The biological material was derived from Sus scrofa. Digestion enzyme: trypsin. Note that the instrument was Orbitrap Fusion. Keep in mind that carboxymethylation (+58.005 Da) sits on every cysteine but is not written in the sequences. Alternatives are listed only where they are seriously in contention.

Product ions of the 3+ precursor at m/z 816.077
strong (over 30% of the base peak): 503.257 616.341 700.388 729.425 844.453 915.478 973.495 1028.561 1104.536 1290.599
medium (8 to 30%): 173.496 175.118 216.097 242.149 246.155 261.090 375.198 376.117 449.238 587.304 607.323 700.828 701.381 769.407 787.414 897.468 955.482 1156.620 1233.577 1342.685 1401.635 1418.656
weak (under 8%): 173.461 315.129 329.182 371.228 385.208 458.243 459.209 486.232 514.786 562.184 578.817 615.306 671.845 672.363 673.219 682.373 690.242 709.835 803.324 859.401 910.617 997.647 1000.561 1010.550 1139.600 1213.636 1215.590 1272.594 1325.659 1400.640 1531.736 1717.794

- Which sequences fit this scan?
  {"KLETDISQIQGEMEDIIQEAR": "near certain, 99%"}

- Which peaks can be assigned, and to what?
  175.118: y1, 216.097: int SQ, 242.149: int QI, 246.155: y2, 261.090: int EM, 315.129: int QGE, 329.182: int ISQ, 371.228: b3, 375.198: y3, 376.117: int MED, 385.208: b7-H2O^2, 449.238: b8-H2O^2, 458.243: b8^2, 459.209: int LETD, 486.232: y4-NH3, 503.257: y4, 514.786: b9^2, 578.817: b10^2, 587.304: b5, 607.323: b11^2, 616.341: y5, 671.845: b12^2, 682.373: b6-H2O, 700.388: b6, 700.828: y12-H2O^2, 709.835: y12^2, 729.425: y6, 769.407: b7-H2O, 787.414: b7, 844.453: y7, 859.401: b15^2, 897.468: b8-H2O, 915.478: b8, 955.482: y8-H2O, 973.495: y8, 1000.561: a9, 1010.550: b9-H2O, 1028.561: b9, 1104.536: y9, 1139.600: b10-NH3, 1156.620: b10, 1213.636: b11, 1233.577: y10, 1272.594: y11-H2O, 1290.599: y11, 1325.659: b12-NH3, 1342.685: b12, 1400.640: y12-H2O, 1401.635: y12-NH3, 1418.656: y12, 1531.736: y13, 1717.794: b15

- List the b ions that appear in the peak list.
  b3, b5, b6, b7, b8, b9, b10, b11, b12 and b15.

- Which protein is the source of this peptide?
  Myosin-1 (MYH1, Q9TV61), residues 1733 to 1753 (other genes whose proteins hold it: 11).

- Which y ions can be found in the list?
  y1, y2, y3, y4, y5, y6, y7, y8, y9, y10, y11, y12 and y13.

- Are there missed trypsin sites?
  Cleavage was missed after K1, for a total of 1.